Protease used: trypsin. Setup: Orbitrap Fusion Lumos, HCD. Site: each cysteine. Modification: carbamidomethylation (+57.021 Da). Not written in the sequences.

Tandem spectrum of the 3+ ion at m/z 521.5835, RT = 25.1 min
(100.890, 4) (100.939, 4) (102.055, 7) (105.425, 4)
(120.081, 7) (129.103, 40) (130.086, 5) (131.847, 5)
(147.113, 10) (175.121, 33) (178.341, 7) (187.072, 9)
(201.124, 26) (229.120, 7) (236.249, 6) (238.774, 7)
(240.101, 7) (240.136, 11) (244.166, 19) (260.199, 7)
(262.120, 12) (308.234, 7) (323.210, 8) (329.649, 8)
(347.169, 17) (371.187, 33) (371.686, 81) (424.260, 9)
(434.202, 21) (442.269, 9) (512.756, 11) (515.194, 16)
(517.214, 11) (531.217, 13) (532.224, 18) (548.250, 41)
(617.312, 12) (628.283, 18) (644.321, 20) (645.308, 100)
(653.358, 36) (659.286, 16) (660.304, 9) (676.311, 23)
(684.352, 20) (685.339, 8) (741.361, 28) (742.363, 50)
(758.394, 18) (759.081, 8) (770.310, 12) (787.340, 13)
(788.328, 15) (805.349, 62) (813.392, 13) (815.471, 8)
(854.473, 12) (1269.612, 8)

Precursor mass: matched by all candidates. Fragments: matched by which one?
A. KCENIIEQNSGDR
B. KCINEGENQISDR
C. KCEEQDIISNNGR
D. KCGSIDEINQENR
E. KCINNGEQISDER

A fits best. Matched b and y ions stand at 9 for A, 2 for B, 1 for C, 2 for D and 1 for E.

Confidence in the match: 99%
Annotation:
102.055: imm(E)
175.121: y1+
329.649: y6-H2O++
347.169: y3+
371.187: b6-NH3++
434.202: y4+
515.194: b4-NH3+
517.214: int. CENI
531.217: y5-NH3+
532.224: b4+
548.250: y5+
617.312: a5+
628.283: b5-NH3+
645.308: b5+
659.286: y6-NH3+
676.311: y6+
741.361: b6-NH3+
758.394: b6+
787.340: y7-H2O+
788.328: y7-NH3+
805.349: y7+